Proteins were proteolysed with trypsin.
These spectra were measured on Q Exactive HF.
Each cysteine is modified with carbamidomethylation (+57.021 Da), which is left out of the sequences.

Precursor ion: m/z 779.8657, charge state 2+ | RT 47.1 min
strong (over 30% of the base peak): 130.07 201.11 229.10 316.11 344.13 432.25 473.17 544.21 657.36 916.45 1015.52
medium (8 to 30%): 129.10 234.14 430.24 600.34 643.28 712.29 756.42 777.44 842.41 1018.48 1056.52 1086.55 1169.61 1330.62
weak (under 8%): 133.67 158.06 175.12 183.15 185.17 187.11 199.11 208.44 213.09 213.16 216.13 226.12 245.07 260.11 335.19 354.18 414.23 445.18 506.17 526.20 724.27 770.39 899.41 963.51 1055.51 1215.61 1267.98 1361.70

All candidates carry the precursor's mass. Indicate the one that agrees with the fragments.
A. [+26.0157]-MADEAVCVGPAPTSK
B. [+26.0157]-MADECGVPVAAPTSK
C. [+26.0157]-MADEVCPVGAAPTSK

Best fit: A
Matched b and y ion counts: 17 for A, 10 for B and 11 for C.

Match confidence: good
Peak annotations: 234.14 (y2) | 335.19 (y3) | 432.25 (y4) | 600.34 (y6) | 657.36 (y7) | 756.42 (y8) | 916.45 (y9) | 1015.52 (y10) | 1086.55 (y11) | 1215.61 (y12) | 1330.62 (y13) | 158.06 (b1) | 229.10 (b2) | 344.13 (b3) | 473.17 (b4) | 544.21 (b5) | 643.28 (b6) | 129.10 (y1-H2O) | 216.13 (y2-H2O) | 414.23 (y4-H2O) | 526.20 (b5-H2O) | 130.07 (a1) | 201.11 (a2) | 445.18 (a4) | 199.11 (int(PT)) | 226.12 (int(GPA)) | 245.07 (int(DE)) | 260.11 (int(VC)) | 316.11 (int(ADE))